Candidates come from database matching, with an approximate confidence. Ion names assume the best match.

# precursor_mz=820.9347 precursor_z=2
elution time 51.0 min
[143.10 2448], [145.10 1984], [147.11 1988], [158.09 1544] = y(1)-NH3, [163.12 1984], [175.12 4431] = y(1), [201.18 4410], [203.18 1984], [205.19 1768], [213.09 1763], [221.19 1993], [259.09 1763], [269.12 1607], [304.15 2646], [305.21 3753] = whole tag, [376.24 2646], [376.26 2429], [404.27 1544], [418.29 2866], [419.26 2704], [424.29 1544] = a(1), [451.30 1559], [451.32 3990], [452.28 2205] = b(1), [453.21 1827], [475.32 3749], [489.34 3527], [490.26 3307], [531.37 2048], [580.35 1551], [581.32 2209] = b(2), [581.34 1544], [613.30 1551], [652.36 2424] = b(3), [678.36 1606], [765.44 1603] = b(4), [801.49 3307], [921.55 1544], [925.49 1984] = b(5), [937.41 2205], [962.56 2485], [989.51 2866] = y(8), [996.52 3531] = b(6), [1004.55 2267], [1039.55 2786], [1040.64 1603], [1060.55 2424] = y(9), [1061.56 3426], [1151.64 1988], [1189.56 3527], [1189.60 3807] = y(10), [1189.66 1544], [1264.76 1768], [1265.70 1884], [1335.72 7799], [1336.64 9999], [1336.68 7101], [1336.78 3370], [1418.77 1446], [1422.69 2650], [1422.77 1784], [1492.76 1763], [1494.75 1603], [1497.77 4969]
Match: (itraq8)-FEALC(cam)AVLEER
Chance of being right: 0.99
Share of listed intensity explained: 20%
Bond coverage: 7 of 10
Protein: Tripartite motif-containing protein 54 (TRIM54, A0ABI7X6V7)
Location: 217-227
Residues the ladder does not order: V7-E10

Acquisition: Organism(s): Felis catus. The sample: time: 7 days post-infection. Digestion of the proteins employed trypsin. Measured on TripleTOF 5600.